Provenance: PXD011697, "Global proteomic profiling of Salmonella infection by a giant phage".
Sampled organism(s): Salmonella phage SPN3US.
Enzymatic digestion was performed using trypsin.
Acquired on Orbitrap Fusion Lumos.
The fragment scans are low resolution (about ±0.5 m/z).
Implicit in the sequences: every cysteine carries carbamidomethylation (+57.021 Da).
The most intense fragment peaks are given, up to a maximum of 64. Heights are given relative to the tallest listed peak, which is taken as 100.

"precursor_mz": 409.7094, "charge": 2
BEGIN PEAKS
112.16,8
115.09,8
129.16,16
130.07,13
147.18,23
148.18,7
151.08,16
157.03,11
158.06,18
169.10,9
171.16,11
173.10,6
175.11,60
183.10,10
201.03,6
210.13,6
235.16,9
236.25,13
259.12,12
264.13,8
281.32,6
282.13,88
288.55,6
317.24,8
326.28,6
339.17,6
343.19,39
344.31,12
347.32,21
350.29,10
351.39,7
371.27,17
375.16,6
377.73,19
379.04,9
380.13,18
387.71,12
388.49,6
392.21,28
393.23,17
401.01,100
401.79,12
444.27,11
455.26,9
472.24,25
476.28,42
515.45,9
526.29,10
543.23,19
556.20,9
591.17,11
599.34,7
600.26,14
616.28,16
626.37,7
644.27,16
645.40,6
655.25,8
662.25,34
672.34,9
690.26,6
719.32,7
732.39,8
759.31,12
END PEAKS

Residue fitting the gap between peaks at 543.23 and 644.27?
The gap is 101.04, which matches threonine (T), residue mass 101.05.

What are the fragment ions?
  175.11 y1 +R
  347.32 y3 +AT
  476.28 y4 +E
  591.17 y5 +D
  662.25 y6 +A
  343.19 b3 +RAD
  472.24 b4 +E
  543.23 b5 +A
  644.27 b6 +T
  158.06 y1-NH3
  259.12 y2-NH3
  210.13 b2-H2O
  326.28 b3-NH3
  455.26 b4-NH3
  526.29 b5-NH3
  626.37 b6-H2O
  129.16 a1
  444.27 a4
  401.01 prec-H2O++
  645.40 b6 M+1

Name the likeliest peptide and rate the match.
RADEATR (prob. 99%)

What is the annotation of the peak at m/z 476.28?
What appears at m/z 476.28 is y4, namely the last 4 residues (EATR), charge 1+.